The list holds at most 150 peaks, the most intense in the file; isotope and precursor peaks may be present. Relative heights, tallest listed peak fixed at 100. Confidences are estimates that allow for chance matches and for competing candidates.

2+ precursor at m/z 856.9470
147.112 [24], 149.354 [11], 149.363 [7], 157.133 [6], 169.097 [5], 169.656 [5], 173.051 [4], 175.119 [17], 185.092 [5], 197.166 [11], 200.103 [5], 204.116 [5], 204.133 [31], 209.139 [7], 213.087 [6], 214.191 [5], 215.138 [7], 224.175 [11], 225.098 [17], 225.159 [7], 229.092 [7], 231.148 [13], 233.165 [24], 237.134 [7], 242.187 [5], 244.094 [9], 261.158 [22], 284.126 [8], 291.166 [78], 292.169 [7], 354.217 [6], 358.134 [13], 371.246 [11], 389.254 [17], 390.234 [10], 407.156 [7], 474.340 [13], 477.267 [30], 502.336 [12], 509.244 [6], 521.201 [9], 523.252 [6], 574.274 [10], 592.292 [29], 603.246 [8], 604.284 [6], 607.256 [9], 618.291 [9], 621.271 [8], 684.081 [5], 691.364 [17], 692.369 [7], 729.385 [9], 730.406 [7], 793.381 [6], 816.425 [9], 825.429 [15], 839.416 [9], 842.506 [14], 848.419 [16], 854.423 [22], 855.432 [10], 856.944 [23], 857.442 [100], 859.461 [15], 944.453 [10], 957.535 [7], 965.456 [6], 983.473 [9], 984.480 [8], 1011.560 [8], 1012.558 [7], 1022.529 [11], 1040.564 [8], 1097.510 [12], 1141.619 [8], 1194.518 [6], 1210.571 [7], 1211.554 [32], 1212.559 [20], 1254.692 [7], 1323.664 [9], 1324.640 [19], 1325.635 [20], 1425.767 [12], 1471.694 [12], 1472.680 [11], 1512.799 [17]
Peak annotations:
mz,ion
147.112,y1
204.133,y2
214.191,a2
224.175,b2-H2O
225.159,b2-NH3
229.092,internal NN
233.165,internal LF-CO
242.187,b2
244.094,internal NE
261.158,internal LF
291.166,y3
292.169,y3 isotope
358.134,internal NNE
371.246,b3-H2O
389.254,b3
390.234,y4
407.156,internal NEY
474.340,a4
477.267,y5
502.336,b4
521.201,internal NNEY
574.274,y6-H2O
592.292,y6
691.364,y7
692.369,y7 isotope
848.419,p-NH3 2+
854.423,y8
855.432,y8 isotope
856.944,p 2+
859.461,b7
965.456,y9-H2O
983.473,y9
984.480,y9 isotope
1022.529,b8
1097.510,y10
1194.518,y11-NH3
1211.554,y11
1212.559,y11 isotope
1323.664,b11
1324.640,y12
1325.635,y12 isotope
1471.694,y13
Peptide candidates:
* KLFINNEYVDSVSGK - 99%
PTMs: none | Elemental formula: C77H121N19O25 | Mass error: +0.8 ppm | Share of listed intensity explained: 58% | Order not fixed by the main ion series: K1-L2

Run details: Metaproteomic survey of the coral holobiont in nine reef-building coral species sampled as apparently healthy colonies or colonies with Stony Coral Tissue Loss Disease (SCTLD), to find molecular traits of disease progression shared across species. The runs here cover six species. Conditions of this sample: organism: Dichocoenia stokesii; material: coral nubbin (tissue with skeleton). The peptides result from digestion with trypsin. The peptides were measured on Orbitrap Fusion Lumos.